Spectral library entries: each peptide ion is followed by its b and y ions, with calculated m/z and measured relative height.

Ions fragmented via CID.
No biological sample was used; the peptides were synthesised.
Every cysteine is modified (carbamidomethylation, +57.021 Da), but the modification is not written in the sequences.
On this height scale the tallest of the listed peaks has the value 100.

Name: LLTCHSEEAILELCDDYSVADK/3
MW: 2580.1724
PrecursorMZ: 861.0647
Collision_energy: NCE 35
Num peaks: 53
260.1423 2 y5^2
262.1397 6 y2
328.2231 3 b3
333.1768 24 y3
356.6760 5 b6^2
399.1874 8 y7^2
421.1973 3 b7^2
432.2453 11 y4
456.7009 5 y8^2
485.7186 3 b8^2
488.2537 10 b4
519.2773 30 y5
521.2371 13 b9^2
536.7162 3 y9^2
577.7792 27 b10^2
593.2582 17 y10^2
625.3126 6 b5
634.3212 22 b11^2
657.7795 10 y11^2
682.3406 17 y6
698.8425 67 b12^2
712.3447 16 b6
714.3216 27 y12^2
755.3845 52 b13^2
770.8636 14 y13^2
797.3676 27 y7
806.3821 14 y14^2
835.3998 36 b14^2
841.3873 40 b7
870.9034 5 y15^2
892.9133 17 b15^2
912.3945 44 y8
935.4247 3 y16^2
950.4268 10 b16^2
970.4299 6 b8
978.9408 10 y17^2
1031.9585 62 b17^2
1041.4669 22 b9
1047.4702 8 y18^2
1072.4252 92 y9
1075.4745 32 b18^2
1125.0087 100 b19^2
1127.4856 17 y19^2
1154.5510 27 b10
1160.5272 59 b20^2
1178.0094 13 y20^2
1185.5093 32 y10
1218.0406 36 b21^2
1267.6351 14 b11
1314.5519 19 y11
1396.6777 11 b12
1427.6359 6 y12
1509.7617 8 b13

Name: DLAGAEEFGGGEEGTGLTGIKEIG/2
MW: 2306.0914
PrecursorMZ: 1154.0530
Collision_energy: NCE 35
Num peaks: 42
428.2140 4 b5
446.2609 19 y4
557.2566 6 b6
559.3450 3 y5
616.3665 16 y6
686.2991 12 b7
717.4141 19 y7
811.4070 5 y17^2
830.4982 5 y8
833.3676 18 b8
875.9283 2 y18^2
887.5197 19 y9
890.3890 10 b9
940.4496 3 y19^2
947.4105 9 b10
975.9682 4 y20^2
988.5673 10 y10
995.4736 8 b21^2
1004.4319 26 b11
1039.9974 29 y22^2
1045.5887 32 y11
1059.9949 60 b22^2
1096.5396 22 y23^2
1116.5370 100 b23^2
1133.4746 16 b12
1174.6313 15 y12
1262.5172 18 b13
1303.6740 7 y13
1319.5386 5 b14
1360.6954 12 y14
1417.7169 17 y15
1420.5863 11 b15
1474.7384 39 y16
1477.6078 5 b16
1590.6918 15 b17
1621.8068 16 y17
1691.7395 12 b18
1748.7610 2 b19
1750.8494 10 y18
1861.8450 20 b20
1879.8920 5 y19
1989.9399 1 b21

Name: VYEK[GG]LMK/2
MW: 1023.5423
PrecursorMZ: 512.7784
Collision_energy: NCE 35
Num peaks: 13
147.1128 2 y1
263.1390 23 b2
278.1533 15 y2
381.7126 1 y5^2
391.2374 7 y3
392.1816 8 b3
463.2442 28 y6^2
633.3752 25 y4
634.3195 12 b4
747.4036 16 b5
762.4178 100 y5
878.4440 29 b6
925.4811 14 y6